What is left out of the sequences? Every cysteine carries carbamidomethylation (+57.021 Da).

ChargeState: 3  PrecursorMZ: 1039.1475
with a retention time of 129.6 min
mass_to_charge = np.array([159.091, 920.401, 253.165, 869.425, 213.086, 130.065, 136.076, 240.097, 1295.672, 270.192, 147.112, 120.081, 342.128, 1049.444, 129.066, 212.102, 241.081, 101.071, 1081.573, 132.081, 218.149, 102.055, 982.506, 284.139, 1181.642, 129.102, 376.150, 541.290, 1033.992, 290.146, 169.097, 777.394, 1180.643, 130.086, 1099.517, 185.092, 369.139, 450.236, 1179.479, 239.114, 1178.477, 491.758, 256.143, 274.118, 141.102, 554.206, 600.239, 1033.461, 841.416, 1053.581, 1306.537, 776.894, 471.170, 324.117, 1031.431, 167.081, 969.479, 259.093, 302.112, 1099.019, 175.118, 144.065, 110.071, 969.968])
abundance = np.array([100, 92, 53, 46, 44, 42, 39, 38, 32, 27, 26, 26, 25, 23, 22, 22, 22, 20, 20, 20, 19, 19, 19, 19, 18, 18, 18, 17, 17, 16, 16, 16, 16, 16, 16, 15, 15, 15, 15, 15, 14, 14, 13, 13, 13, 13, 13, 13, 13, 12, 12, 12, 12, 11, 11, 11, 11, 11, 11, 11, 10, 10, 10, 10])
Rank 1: LRPWNSDLVVDWAEQQEEPDEETMAK (99%)
Mods: none
Calculated monoisotopic mass: 3114.4240 Da
Precursor error: -1.1 ppm
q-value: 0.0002
Source protein: BMA-HRP-2, isoform a (Bma-hrp-2, A0A0I9NB42)
Position in protein: 444-469
Neutral mass: 3114.421 Da
Annotation:
y_1	147.112
y_2	218.149
y_4	450.236
y_5(2+)	290.146
y_8	920.401
y_9	1049.444
y_10	1178.477
y_11	1306.537
b_2	270.192
b_7	869.425
b_8	982.506
b_8(2+)	491.758
b_9	1081.573
b_9(2+)	541.290
b_10	1180.643
b_11	1295.672
b_13(2+)	776.894
b_14(2+)	841.416
b_16(2+)	969.479
b_17(2+)	1033.992
y_1-H2O	129.102
y_1-NH3	130.086
y_9-H2O	1031.431
b_2-NH3	253.165
b_3-H2O(2+)	175.118
a_9	1053.581
prec-NH3(3+)	1033.461
internal-PD-CO	185.092
internal-PD	213.086
internal-EE-H2O	241.081
internal-PW-CO	256.143
internal-EE	259.093
internal-DW-CO	274.118
internal-PW	284.139
internal-DW	302.112
internal-EPD-H2O	324.117
internal-EPD	342.128
internal-EEPD	471.170
internal-PWNSD	600.239
imm Q	101.071
imm E	102.055
imm W	159.091
b_13(2+) 13C	777.394
y_10 13C	1179.479
b_10 13C	1181.642

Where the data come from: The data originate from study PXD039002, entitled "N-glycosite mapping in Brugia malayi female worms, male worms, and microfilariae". The sample was taken from Brugia malayi. Recorded for this sample: material: microfilariae; time: microfilariae; treatment: PNGase F deglycosylation in 18O water; extract: total tryptic peptides (no enrichment). Digestion: trypsin. Note that the data were acquired on Q Exactive with HCD fragmentation.